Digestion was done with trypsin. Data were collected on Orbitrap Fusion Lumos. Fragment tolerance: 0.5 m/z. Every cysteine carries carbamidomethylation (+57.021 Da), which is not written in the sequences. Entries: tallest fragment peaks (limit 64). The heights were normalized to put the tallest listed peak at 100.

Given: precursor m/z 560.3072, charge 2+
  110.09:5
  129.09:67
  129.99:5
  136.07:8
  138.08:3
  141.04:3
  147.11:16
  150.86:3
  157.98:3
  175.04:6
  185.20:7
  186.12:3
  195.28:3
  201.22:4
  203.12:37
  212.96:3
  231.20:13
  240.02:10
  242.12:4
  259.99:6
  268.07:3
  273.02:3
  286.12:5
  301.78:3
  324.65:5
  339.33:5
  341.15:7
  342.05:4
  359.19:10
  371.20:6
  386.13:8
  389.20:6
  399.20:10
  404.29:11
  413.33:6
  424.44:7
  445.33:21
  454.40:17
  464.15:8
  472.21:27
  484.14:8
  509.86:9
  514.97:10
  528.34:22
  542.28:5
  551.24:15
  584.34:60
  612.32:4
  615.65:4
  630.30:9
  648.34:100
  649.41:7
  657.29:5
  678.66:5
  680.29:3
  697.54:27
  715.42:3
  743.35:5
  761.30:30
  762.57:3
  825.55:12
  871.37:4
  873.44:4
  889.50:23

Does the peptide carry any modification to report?
Yes, the following: oxidation on M6.

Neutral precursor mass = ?
Result 1118.600 Da; calc: (m/z − 1.00728) × 2.

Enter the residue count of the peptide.
It has 10 residues.

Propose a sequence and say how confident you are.
  TEKLPM[+15.9949]GSIK (prob. 0.99)

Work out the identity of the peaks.
147.11 is y1, 404.29 is y4, 551.24 is y5, 648.34 is y6, 324.65 is y6²⁺, 761.30 is y7, 889.50 is y8, 445.33 is y8²⁺, 509.86 is y9²⁺, 231.20 is b2, 359.19 is b3, 472.21 is b4, 129.09 is y1-H2O, 242.12 is y2-H2O, 630.30 is y6-H2O, 743.35 is y7-H2O, 341.15 is b3-H2O, 454.40 is b4-H2O, 203.12 is a2, 649.41 is y6 iso1

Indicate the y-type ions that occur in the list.
y1, y4, y5, y6, y7, y8 and y9.